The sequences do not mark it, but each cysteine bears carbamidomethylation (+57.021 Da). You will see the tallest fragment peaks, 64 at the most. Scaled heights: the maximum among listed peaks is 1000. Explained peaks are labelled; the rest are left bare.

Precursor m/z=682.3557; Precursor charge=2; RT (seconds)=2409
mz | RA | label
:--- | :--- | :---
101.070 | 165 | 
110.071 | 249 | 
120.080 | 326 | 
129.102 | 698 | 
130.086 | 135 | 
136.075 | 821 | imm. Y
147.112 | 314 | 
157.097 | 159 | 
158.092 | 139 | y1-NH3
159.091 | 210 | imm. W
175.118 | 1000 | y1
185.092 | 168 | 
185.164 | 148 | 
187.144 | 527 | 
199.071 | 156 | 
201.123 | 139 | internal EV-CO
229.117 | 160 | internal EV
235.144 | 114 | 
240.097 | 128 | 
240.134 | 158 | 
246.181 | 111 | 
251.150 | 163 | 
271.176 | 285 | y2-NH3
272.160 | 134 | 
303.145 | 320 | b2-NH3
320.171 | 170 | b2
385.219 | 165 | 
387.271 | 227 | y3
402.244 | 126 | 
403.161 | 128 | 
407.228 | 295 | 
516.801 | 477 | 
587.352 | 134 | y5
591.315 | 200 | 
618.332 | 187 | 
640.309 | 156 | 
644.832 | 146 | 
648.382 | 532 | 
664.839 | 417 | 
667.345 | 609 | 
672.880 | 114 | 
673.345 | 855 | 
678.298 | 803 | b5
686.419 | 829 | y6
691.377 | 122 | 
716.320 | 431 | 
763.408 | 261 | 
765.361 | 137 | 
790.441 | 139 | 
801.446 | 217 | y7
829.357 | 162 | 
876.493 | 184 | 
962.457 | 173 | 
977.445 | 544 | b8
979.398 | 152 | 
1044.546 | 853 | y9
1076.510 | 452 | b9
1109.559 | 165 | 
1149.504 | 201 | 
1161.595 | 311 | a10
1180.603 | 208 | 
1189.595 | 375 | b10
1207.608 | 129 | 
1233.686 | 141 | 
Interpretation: YRGWDVAEVLR (99%)
Mods: none | Intensity explained: 42% | Backbone bonds with an ion: 7 of 10 | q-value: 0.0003 | Measured neutral mass: 1362.697 Da | Order not shown by the fragments: Y1-R2, G3-W4, A7-E8

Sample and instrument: Organism: Prevotella intermedia ATCC 25611 = DSM 20706. Sample details: strain: ATCC 25611. Cleavage enzyme: trypsin. Instrument = Orbitrap Fusion Lumos.